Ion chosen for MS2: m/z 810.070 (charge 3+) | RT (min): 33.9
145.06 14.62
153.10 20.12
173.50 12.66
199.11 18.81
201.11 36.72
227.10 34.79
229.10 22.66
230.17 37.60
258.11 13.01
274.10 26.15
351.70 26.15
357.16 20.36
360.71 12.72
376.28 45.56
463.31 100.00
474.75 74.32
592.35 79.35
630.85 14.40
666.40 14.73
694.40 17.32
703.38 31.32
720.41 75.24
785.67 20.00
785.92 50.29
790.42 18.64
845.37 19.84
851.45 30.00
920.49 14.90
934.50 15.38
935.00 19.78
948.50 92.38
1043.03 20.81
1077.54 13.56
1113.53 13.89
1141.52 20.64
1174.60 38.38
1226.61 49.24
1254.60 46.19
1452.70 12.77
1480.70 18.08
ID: SGEATDGARPQALPEPMQESK(+229.16) (confidence 99%)
Elemental formula: C98[13C]4H167N28[15N]O37S
Calculated mass: 2427.1903 Da
From protein: Chromogranin-A (CHGA, P10645)
Species: Homo sapiens
Residues whose order the peaks leave open: S1-G2, A4-D6, G7-R9, P10-A12
Assigned peaks:
145.06 → b2
199.11 → PE-CO internal
201.11 → PM-CO internal
227.10 → PE internal
229.10 → PM internal
230.17 → whole tag
258.11 → QE internal
274.10 → b3
351.70 → y4-H2O²⁺
357.16 → PMQ internal
360.71 → y4²⁺
376.28 → y1
463.31 → y2
474.75 → y6²⁺
592.35 → y3
703.38 → y4-NH3
720.41 → y4
845.37 → b9
851.45 → y5
934.50 → y15²⁺
935.00 → y15²⁺+i
948.50 → y6
1077.54 → y7
1113.53 → a12
1141.52 → b12
1174.60 → y8
1226.61 → a13
1254.60 → b13
1452.70 → a15
1480.70 → b15

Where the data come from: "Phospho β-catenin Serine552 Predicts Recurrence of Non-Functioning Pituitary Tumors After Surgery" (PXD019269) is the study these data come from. The sample was taken from Homo sapiens. Phosphoproteomic comparison of non-functioning pituitary neuroendocrine tumours grouped as non-invasive/non-recurrent, invasive and recurrent, aiming to find phosphorylation markers of recurrence after surgery. Tumour lysates were pooled per subgroup, TMT 4-plex labelled, combined, fractionated into 12 fractions and each fraction run in duplicate. Sample conditions: material: pituitary tumour tissue; clinical group: non-functioning pituitary tumour; extract: TiO2 phosphopeptide enrichment; tmt channels: non-invasive/non-recurrent (126), invasive (127, 129), recurrent (130); fraction: bRPLC fraction 2. Digestion protease: trypsin. Data were collected with HCD fragmentation on LTQ Orbitrap.